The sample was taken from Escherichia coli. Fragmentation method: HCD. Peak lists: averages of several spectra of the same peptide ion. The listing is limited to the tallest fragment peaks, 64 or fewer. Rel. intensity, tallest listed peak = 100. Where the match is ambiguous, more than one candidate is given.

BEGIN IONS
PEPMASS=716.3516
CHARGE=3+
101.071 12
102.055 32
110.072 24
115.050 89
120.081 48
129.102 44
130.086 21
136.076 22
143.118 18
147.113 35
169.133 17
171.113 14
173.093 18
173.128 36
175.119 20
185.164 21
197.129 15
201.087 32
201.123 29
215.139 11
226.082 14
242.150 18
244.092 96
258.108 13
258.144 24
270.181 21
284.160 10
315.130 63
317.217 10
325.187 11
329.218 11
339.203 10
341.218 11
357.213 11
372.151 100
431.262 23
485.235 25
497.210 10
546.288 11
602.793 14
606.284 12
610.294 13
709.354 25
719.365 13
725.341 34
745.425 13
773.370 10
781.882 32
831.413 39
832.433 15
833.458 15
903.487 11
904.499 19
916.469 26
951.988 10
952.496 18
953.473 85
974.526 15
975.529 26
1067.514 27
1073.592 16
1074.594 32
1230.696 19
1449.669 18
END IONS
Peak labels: 110.07 is imm(H), 120.08 is imm(F), 129.10 is y1-18, 130.09 is y1-17, 136.08 is imm(Y), 147.11 is y1, 242.15 is int(AGI), 270.18 is int(GIV), 317.22 is y3, 341.22 is int(AGIV), 431.26 is y4, 546.29 is y5, 602.79 is y10^2, 709.35 is y6, 725.34 is y13^2, 773.37 is y14-17^2, 781.88 is y14^2, 831.41 is y15^2, 916.47 is y17^2, 951.99 is y18^2, 952.50 is y18^2+i, 953.47 is y8, 1067.51 is y9, 1449.67 is y13
What it could be:
1) AE(co2)AGIVISASHNPFYDNGIK [99%]
Modified residues: carboxylation on E2 | Elemental formula: C95H143N25O32 | Share of listed intensity explained: 39% | Backbone bonds with an ion: 13 of 19 | Protein: Phosphoglucosamine mutase (glmM, P31120) | Residues: 93-112